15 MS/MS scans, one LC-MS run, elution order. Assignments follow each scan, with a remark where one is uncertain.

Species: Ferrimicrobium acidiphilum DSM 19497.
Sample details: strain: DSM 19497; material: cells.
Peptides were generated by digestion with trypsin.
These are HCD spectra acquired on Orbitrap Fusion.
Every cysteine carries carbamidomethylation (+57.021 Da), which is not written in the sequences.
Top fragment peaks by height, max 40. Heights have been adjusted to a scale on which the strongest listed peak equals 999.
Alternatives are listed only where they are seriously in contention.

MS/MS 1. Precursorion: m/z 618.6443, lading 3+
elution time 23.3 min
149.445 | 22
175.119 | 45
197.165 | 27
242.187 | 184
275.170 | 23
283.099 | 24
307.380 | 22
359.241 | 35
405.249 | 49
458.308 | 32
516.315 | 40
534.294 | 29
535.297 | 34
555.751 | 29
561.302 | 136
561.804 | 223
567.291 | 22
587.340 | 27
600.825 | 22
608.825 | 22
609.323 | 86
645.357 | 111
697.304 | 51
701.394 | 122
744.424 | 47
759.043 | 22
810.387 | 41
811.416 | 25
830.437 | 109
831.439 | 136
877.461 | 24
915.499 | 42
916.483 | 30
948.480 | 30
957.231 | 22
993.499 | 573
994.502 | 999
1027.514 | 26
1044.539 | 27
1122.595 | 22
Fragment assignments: 275.170 = y3+, 516.315 = y5+, 645.357 = y6+, 744.424 = y7+, 915.499 = y9+, 1044.539 = y10+, 697.304 = b6+, 810.387 = b7+, 555.751 = b10++, 1027.514 = y10-NH3+
Rank 1: IQHCTGLEGNVEIQGAK
Chance of being right: 0.90
Other candidates: none

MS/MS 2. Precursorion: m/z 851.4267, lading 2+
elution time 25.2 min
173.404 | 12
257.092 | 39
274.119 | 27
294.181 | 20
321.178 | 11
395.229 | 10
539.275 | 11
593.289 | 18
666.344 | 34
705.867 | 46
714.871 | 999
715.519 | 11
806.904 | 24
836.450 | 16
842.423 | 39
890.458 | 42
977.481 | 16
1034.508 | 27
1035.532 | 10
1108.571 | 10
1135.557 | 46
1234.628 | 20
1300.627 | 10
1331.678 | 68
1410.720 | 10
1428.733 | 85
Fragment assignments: none made
Rank 1: not identified

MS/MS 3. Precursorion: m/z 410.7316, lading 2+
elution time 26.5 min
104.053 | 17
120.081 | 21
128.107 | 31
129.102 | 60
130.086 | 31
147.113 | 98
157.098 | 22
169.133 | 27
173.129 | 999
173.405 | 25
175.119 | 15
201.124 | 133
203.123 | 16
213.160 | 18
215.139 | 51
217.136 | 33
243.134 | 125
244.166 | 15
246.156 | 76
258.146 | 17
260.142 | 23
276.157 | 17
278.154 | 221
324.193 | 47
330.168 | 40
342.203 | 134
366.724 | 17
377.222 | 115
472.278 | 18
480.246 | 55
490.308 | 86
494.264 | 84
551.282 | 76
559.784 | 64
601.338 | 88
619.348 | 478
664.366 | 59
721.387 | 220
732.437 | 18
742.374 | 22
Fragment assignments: 147.113 = y1+, 276.157 = y2+, 480.246 = y4+, 551.282 = y5+, 664.366 = y6+, 721.387 = y7+, 157.098 = b2+, 130.086 = y1-NH3+, 258.146 = y2-H2O+, 129.102 = a2+, 120.081 = imm. F
Rank 1: VGLAGFEK
Chance of being right: 0.95
Other candidates: none

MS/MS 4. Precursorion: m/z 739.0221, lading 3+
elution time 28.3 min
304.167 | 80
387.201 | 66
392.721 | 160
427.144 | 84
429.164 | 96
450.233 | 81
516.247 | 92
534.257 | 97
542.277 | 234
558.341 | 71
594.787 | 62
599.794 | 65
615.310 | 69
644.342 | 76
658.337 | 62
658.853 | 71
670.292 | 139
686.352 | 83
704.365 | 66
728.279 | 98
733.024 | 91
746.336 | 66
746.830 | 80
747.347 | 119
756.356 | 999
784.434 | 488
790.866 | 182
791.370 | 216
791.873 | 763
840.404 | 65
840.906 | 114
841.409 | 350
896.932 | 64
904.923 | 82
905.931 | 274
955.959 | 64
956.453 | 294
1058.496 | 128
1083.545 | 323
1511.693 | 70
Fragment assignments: none made
Rank 1: not identified

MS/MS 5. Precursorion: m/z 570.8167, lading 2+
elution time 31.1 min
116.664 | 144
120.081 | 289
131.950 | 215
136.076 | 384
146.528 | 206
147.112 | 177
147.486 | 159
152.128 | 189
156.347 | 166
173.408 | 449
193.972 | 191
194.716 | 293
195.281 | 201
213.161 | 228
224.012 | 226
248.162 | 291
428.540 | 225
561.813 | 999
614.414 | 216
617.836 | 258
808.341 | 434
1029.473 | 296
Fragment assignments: none made
Rank 1: unidentified

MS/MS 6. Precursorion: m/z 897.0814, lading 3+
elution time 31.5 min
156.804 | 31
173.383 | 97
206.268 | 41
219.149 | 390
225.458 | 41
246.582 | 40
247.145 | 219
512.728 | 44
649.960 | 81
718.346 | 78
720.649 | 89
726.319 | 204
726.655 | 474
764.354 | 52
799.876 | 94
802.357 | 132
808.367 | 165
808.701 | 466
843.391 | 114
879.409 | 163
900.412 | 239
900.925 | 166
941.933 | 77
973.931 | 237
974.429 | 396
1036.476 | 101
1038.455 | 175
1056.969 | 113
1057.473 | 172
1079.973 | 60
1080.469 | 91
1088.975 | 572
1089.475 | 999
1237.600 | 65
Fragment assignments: none made
Rank 1: no peptide assigned

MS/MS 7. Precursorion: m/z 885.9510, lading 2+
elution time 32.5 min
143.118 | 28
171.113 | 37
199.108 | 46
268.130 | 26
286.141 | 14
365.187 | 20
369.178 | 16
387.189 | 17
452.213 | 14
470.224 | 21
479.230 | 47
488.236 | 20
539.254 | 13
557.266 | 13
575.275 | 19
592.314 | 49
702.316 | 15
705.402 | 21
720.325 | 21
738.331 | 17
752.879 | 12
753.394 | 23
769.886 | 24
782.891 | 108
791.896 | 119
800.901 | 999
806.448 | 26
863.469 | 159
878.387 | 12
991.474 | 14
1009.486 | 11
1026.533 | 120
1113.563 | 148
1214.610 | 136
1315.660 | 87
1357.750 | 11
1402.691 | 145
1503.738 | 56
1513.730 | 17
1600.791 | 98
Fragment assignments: none made
Rank 1: unidentified

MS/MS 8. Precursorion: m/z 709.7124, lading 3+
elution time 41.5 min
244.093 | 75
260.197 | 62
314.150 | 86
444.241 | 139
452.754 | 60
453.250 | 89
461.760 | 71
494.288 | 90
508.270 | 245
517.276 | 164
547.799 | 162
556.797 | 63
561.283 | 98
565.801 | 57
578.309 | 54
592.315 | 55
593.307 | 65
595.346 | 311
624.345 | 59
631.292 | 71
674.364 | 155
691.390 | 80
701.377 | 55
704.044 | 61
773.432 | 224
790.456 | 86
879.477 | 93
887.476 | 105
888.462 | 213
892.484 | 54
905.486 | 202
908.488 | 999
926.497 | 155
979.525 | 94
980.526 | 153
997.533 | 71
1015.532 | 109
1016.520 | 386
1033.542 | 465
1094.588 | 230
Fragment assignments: none made
Rank 1: no reliable match

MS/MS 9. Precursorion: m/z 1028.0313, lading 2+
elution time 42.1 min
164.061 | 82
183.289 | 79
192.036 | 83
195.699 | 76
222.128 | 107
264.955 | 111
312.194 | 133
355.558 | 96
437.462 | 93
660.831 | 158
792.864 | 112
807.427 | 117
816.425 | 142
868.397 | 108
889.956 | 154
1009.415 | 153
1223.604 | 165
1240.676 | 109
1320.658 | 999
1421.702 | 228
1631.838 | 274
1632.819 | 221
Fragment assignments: none made
Rank 1: none found

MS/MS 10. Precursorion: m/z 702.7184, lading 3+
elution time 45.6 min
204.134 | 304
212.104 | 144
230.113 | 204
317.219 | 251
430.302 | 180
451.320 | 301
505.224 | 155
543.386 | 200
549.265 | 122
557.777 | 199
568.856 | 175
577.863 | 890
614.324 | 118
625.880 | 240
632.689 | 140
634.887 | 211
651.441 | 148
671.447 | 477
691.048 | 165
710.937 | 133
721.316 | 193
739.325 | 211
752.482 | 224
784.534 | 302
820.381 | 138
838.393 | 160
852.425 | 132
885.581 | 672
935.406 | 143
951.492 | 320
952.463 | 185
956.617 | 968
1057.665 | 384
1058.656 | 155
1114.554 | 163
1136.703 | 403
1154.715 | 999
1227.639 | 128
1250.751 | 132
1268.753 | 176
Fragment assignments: none made
Rank 1: none found

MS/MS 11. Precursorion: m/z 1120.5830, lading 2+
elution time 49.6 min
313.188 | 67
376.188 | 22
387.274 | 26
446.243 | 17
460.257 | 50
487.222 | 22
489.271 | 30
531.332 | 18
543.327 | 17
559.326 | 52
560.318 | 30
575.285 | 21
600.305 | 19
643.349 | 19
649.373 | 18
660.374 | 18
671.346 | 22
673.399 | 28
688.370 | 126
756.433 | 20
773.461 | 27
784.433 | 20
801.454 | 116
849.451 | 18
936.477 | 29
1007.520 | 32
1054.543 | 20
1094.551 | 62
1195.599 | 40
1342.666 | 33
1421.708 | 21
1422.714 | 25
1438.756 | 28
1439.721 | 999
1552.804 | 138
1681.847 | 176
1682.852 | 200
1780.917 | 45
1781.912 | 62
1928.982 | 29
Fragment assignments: none made
Rank 1: unassigned
Several fragments fit a peptide of similar m/z: LAQFVELPFTSASAEFNVLR (2+, m/z 1120.09): 313.188 = b3+, 387.274 = y3+, 460.257 = b4+, 559.326 = b5+, 688.370 = b6+, 801.454 = b7+

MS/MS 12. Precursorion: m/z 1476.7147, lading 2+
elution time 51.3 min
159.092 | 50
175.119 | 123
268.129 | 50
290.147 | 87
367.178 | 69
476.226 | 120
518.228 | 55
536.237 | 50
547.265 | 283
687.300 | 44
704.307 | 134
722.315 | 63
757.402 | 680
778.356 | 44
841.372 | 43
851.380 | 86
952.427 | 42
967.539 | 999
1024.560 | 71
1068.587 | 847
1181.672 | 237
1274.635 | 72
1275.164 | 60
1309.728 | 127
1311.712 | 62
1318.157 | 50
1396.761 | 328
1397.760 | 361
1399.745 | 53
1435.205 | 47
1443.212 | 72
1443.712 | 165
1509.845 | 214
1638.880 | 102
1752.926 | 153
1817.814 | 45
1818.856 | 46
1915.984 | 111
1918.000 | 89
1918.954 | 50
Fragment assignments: none made
Rank 1: unknown

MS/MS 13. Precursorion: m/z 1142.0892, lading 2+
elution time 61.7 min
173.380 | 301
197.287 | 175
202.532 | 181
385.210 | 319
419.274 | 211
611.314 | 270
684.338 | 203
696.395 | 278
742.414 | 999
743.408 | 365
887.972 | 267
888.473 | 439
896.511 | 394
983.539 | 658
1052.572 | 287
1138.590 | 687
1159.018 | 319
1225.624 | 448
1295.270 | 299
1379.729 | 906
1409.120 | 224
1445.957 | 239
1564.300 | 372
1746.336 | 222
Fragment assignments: none made
Rank 1: none found

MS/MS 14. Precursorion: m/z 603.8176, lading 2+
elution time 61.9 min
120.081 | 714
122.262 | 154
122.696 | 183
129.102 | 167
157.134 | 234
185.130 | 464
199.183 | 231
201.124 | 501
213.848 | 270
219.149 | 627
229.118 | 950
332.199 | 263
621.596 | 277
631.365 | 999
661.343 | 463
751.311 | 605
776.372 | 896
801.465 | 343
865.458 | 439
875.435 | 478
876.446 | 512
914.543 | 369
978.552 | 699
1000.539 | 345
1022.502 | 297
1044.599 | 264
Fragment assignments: 661.343 = y5+, 776.372 = y6+, 875.435 = y7+, 1022.502 = y8+, 185.130 = b2+, 332.199 = b3+, 157.134 = a2+, 120.081 = imm. F, 876.446 = y7+ isotope
Rank 1: ALFVDFNPQR
Chance of being right: 0.90
Other candidates: none

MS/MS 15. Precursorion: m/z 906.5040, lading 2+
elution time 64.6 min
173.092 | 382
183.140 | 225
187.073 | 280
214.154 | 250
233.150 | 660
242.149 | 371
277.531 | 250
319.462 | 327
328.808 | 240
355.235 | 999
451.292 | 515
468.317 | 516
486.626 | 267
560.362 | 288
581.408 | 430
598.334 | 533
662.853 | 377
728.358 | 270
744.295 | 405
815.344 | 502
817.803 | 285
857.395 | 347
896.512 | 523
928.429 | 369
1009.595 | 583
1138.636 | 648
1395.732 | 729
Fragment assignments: none made
Rank 1: unidentified